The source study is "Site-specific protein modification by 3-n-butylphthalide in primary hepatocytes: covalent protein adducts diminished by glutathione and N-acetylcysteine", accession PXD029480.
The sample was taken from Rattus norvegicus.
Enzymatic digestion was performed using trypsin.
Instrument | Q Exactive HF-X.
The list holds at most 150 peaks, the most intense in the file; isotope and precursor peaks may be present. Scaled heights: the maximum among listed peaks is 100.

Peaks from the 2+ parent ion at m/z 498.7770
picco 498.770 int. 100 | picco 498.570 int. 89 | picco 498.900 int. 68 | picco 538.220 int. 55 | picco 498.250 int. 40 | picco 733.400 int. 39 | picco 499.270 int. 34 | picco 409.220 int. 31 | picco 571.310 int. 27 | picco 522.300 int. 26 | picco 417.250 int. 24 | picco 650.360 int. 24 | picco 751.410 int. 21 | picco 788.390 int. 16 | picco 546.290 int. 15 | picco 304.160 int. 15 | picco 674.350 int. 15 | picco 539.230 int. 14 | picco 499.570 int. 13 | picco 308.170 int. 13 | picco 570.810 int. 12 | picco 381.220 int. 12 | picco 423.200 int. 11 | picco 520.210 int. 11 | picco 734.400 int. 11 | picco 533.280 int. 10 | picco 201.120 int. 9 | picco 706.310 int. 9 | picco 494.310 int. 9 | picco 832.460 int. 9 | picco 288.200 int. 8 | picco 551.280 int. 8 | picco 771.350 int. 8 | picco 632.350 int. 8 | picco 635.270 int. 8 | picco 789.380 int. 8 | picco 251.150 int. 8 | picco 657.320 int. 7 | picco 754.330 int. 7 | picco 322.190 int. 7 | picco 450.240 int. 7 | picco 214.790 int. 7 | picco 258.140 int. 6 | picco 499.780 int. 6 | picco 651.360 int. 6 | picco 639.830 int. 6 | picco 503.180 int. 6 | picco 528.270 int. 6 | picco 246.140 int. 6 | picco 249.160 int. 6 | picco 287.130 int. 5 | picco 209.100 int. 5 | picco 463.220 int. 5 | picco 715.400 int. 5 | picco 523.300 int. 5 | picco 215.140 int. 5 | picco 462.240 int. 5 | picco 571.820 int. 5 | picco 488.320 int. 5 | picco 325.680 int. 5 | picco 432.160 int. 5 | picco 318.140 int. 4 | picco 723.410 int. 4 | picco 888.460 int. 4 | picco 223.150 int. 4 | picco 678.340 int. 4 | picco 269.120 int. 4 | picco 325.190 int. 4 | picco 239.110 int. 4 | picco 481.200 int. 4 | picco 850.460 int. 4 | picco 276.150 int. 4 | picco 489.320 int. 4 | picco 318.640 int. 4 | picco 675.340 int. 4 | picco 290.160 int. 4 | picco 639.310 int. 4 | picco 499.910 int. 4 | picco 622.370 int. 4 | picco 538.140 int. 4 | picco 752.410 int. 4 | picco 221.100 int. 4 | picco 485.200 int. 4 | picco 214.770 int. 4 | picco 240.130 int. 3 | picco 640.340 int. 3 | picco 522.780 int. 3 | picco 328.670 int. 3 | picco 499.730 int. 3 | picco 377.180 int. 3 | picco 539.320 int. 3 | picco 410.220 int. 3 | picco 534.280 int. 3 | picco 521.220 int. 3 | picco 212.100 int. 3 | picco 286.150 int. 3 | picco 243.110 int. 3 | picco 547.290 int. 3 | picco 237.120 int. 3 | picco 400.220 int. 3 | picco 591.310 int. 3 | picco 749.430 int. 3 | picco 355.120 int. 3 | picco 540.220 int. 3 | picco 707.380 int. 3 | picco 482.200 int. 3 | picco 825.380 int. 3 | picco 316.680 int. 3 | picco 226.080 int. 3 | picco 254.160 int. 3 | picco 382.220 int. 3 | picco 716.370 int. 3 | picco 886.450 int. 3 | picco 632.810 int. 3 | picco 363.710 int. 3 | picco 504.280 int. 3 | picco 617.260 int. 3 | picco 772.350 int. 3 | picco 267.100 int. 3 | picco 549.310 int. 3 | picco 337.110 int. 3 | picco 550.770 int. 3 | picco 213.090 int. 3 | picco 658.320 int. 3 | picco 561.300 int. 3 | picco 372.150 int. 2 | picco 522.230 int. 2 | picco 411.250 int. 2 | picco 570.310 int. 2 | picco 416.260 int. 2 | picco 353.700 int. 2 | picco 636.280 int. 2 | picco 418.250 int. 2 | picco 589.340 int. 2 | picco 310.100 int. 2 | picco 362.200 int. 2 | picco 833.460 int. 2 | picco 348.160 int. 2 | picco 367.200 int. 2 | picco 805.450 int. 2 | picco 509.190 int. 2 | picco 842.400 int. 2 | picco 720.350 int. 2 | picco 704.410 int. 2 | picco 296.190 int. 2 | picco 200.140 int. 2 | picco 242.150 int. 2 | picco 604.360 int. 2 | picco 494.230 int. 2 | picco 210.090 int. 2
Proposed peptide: TVAHIQTVQ (95%)
PTMs: none; Calculated mass: 995.5400 Da; Error: -0.5 ppm; Bond coverage: 6 of 8; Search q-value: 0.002; Protein: Long-chain specific acyl-CoA dehydrogenase, mitochondrial (Acadl, P15650); Residues: 323-331; Measured neutral mass: 995.539 Da; Order taken from the database: T1-V2, A3-H4
Matched peaks:
b2	201.120
y2	246.140
internal VAH	308.170
b6-H2O²⁺	316.680
b6²⁺	325.680
b7-H2O²⁺	367.200
a4	381.220
a4+i	382.220
b4	409.220
b4+i	410.220
internal AHIQ	450.240
precursor²⁺	498.770
precursor²⁺+i	499.270
b5-H2O	504.280
b5	522.300
b5+i	523.300
y5-H2O	570.310
y5-NH3	571.310
b6-H2O	632.350
b6	650.360
b6+i	651.360
y6-H2O	707.380
a7	723.410
b7-H2O	733.400
b7-H2O+i	734.400
b7	751.410
b7+i	752.410
b8-H2O	832.460
b8-H2O+i	833.460
b8	850.460